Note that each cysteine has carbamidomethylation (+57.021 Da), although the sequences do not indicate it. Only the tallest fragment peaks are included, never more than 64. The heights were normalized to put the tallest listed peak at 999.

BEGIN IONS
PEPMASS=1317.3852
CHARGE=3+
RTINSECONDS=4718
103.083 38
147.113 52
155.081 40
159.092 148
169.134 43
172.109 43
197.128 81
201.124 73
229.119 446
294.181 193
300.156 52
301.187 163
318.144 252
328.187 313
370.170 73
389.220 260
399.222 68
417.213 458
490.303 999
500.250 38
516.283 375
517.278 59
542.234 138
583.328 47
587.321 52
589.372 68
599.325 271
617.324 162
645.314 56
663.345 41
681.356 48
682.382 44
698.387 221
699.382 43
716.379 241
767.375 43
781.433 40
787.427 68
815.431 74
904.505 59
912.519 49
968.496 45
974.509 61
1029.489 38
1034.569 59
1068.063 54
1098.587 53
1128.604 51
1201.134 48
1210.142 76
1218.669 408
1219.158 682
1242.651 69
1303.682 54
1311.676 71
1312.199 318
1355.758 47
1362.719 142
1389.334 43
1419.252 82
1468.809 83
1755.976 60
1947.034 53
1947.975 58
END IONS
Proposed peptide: VEVAPGYVVTVLTWPGTNPTLSSILLNSHTDVVPVFK (confidence 0.90)
Formula: C184H289N43O53
Intensity explained: 54%
Bond coverage: 17 of 36
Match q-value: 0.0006
From protein: Aminoacylase-1 (ACY1, Q03154)
Protein positions: 52-88
Species: Homo sapiens
Precursor neutral mass: 3949.134 Da
Explained peaks:
147.11: y1
294.18: y2
197.13: y3²⁺
490.30: y4
589.37: y5
904.51: y8
1128.60: y10
1242.65: y11
1355.76: y12
1468.81: y13
1755.98: y16
1218.67: y23²⁺
1311.68: y24²⁺
229.12: b2
328.19: b3
399.22: b4
815.43: b8
1210.14: y23-NH3²⁺
201.12: a2
300.16: int. EVA
318.14: int. PGY
370.17: int. PGTN
417.21: int. PGYV
516.28: int. PGYVV
159.09: immonium W

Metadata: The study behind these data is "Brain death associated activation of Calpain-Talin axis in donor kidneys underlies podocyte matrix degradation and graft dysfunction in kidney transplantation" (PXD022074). Species: Homo sapiens. Recorded for this sample: run type: fraction series; material: kidney cortex biopsy, pooled; fraction: gel slice 23. Digestion of the proteins employed trypsin. The peptides were measured on Q Exactive HF.